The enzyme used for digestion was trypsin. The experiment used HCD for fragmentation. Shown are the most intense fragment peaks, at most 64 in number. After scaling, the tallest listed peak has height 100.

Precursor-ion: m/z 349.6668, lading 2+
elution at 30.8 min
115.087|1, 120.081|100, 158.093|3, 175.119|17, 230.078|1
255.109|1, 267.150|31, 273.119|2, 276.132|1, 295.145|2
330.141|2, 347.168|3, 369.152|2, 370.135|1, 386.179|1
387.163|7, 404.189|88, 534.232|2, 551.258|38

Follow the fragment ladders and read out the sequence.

Precursor record: m/z 349.6668 | charge 2+ | neutral mass 697.319 Da.

y-ion ladder, read starting at the C-terminus, from H2O plus a proton (19.018):
y1 175.119: +156.101 = R
y3 347.168: +172.049 = a gap (could be D + G, in either order)
y4 404.189: +57.021 = G
y5 551.258: +147.069 = F
From the last y ion to the whole peptide (MH+): 147.07 = F

What the steps support is FFG[gap 172.049]R; they leave the rest open.

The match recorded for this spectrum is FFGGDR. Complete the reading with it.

The gap of 172.049 is GD, calculated 172.048.
Peptide mass: 697.318 Da (calculated).

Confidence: 95%
Annotated peaks:
mz,ion
120.081,immonium F
158.093,y1-NH3
175.119,y1
230.078,internal GGD
267.150,a2
273.119,y2-NH3
276.132,y5++
295.145,b2
330.141,y3-NH3
347.168,y3
386.179,y4-H2O
387.163,y4-NH3
404.189,y4
534.232,y5-NH3
551.258,y5